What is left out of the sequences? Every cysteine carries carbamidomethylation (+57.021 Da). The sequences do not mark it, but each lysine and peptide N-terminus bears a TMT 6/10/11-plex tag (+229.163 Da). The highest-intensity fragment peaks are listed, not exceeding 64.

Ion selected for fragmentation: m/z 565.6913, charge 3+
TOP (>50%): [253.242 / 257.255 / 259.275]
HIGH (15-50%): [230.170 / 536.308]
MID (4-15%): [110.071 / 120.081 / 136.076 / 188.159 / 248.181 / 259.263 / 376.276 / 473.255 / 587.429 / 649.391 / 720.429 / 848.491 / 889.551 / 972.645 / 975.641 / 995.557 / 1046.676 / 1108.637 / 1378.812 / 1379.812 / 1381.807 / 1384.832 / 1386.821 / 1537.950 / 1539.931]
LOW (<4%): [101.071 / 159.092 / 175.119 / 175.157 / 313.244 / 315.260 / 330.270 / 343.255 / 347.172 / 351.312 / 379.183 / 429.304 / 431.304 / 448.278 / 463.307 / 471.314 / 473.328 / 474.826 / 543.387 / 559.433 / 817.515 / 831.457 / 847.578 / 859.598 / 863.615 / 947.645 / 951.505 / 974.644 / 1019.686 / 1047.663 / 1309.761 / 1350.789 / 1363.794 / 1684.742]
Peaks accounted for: y1 376.276 | y2 536.308 | y3 649.391 | y4 720.429 | y5 848.491 | y6 995.557 | y7 1108.637 | b1 587.429 | b3 847.578 | b4 975.641 | b5 1046.676 | y5-NH3 831.457 | a1 559.433 | a4 947.645 | Imm-Q 101.071 | Imm-F 120.081 | intact tag 230.170
Proposed peptide: KIFQAICK (confidence 99%)
Elemental formula: C70[13C]12H138N15[15N]3O17S; Theoretical neutral mass: 1694.0522 Da; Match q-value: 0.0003; From protein: Collagen, type VI, alpha (MGAL_10B022863, A0A8B6H779); Taxon: Mytilus galloprovincialis; Residues whose order the peaks leave open: none

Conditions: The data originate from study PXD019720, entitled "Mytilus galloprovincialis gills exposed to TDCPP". This one is from Mytilus galloprovincialis. Sample conditions: run type: fraction series; material: gills; mixed conditions: control, solvent control (acetone) and TDCPP 10 µg/L at 7 and 28 days; extract: high pH reversed-phase peptide fraction; fraction: fraction 8. Protease: trypsin. Run on LTQ Orbitrap Elite.